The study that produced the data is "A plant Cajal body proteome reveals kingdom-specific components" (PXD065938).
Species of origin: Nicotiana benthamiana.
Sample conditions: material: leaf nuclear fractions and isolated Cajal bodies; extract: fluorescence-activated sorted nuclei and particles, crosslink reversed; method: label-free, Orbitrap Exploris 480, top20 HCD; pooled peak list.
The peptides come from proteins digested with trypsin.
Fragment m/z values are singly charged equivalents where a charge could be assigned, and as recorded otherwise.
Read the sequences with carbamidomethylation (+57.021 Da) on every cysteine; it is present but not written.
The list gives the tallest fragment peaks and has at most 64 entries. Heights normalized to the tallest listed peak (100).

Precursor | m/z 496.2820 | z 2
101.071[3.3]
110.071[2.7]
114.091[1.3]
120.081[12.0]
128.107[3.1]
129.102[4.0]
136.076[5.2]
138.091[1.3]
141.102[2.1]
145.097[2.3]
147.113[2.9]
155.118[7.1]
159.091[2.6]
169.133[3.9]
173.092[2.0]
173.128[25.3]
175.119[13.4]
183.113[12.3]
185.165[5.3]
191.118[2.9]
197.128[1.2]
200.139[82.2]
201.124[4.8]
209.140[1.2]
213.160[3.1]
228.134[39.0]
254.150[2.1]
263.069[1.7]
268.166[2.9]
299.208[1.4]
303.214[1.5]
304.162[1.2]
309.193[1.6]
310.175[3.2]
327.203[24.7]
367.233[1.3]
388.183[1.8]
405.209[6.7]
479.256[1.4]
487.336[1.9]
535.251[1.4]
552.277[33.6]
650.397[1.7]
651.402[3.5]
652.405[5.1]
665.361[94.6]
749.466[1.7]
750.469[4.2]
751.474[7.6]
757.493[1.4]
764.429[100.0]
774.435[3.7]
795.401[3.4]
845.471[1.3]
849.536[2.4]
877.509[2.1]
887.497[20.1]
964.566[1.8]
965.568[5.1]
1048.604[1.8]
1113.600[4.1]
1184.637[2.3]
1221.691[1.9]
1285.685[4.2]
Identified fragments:
- 764.429: y6
- 665.361: y5
- 200.139: a2
- 228.134: b2
- 552.277: y4
- 327.203: b3
- 175.119: y1
- 120.081: F immonium
- 405.209: y3
- 185.165: internal-LV-CO
- 310.175: b3-NH3
- 213.160: internal-LV
- 877.509: y7
- 388.183: y3-NH3
- 309.193: b3-H2O
- 535.251: y4-NH3
- 299.208: a3
- 304.162: y2
Best hit: NLVLFTER
Conf.: 0.99
Theoretical neutral mass: 990.5498 Da
Share of listed intensity explained: 70%
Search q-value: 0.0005